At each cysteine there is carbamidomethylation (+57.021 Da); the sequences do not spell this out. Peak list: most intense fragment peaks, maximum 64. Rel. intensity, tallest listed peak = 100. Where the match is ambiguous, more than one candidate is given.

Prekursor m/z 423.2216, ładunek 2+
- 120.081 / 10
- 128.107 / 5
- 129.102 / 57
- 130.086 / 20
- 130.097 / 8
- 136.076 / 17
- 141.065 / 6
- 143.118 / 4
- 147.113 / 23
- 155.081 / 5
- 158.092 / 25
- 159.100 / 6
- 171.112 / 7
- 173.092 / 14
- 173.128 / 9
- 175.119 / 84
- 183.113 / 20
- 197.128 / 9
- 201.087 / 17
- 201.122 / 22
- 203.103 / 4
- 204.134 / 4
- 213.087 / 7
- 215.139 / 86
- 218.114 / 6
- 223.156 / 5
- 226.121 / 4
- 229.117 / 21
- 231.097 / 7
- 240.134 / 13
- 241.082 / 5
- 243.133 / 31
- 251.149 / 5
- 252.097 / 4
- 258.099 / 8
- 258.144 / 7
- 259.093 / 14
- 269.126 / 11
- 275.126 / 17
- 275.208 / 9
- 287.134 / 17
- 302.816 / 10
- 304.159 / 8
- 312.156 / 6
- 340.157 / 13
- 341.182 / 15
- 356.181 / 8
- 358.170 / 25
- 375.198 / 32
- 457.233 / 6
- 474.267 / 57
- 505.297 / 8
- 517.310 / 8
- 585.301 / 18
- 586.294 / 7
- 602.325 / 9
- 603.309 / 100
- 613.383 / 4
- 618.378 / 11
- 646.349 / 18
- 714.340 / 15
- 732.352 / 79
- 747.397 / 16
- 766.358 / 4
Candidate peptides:
1. IEEVAER, 0.99
Formula: C35H60N10O14
Theoretical neutral mass: 844.4290 Da
Explained intensity: 61%
Bonds covered: 6 of 6
Species: Proteus mirabilis
Measured neutral mass: 844.429 Da
Order not shown by the fragments: none
What each peak is: 143.118 int VA-CO | 158.092 y1-NH3+ | 171.112 int VA | 173.092 int AE-CO | 175.119 y1+ | 201.087 int AE | 201.122 int EV-CO | 215.139 a2+ | 229.117 int EV | 231.097 int EE-CO | 241.082 int EE-H2O | 243.133 b2+ | 259.093 int EE | 287.134 y2-NH3+ | 304.159 y2+ | 358.170 y3-NH3+ | 375.198 y3+ | 474.267 y4+ | 585.301 y5-H2O+ | 603.309 y5+ | 714.340 y6-H2O+ | 732.352 y6+

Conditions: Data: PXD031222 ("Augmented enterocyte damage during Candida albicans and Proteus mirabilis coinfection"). Organisms in this study: Candida albicans and Proteus mirabilis HI4320. Conditions of this sample: strain: HI4320; medium: KBM cell culture medium; treatment: none (unconditioned medium); time: 5 h. Protein cleavage by trypsin. Measured on Q Exactive HF.